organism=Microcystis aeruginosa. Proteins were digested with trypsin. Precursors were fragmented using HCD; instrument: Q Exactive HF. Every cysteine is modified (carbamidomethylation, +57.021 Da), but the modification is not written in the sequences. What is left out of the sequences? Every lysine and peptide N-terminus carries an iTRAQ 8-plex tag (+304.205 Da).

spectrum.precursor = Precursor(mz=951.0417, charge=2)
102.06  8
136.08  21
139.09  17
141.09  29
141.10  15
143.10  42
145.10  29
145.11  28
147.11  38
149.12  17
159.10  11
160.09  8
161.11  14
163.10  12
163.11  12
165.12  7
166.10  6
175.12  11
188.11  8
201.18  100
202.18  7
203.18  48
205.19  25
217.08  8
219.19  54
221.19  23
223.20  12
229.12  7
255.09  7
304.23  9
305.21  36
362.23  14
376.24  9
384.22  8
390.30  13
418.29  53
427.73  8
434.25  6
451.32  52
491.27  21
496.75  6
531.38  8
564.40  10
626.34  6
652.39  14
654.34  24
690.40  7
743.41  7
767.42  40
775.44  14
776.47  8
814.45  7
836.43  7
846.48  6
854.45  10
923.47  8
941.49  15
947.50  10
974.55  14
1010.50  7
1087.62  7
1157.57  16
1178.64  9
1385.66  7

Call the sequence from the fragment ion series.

Precursor m/z 951.0417 at 2+ works out to 1900.069 Da neutral mass.

Starting from water plus a proton (19.018), the y series reads from the C-terminus:
y1 451.32: +432.30 = K(+304.21)
y3 743.41: +292.09 = a gap (could be E + Y, in either order)
y4 814.45: +71.04 = A
From the final y ion to the whole peptide (MH+): 1086.63 = a gap, left open

b ladder, starting at 1.007 for a proton, read from the N-terminus:
b1 418.29: +417.28 = L/I with the terminal +304.21
b2 531.38: +113.09 = L/I
b4 775.44: +244.06 = a gap (could be D + E, in either order)
b5 846.48: +71.04 = A
b6 974.55: +128.07 = Q
b7 1087.62: +113.07 = L/I

From these steps alone: LL[244.06 Da]AQLA[292.09 Da]K. Mass does not tell L from I, so L stands for either.

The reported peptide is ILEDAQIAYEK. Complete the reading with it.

Gap 244.06 -> ED (244.070)
Gap 292.09 -> YE (292.106)
The whole peptide comes to 1900.077 Da, against 1900.069 measured.

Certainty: 99%
Annotated peaks:
451.32 → y1
743.41 → y3
814.45 → y4
418.29 → b1
531.38 → b2
775.44 → b4
846.48 → b5
974.55 → b6
1087.62 → b7
390.30 → a1
102.06 → immonium E
136.08 → immonium Y
305.21 → intact tag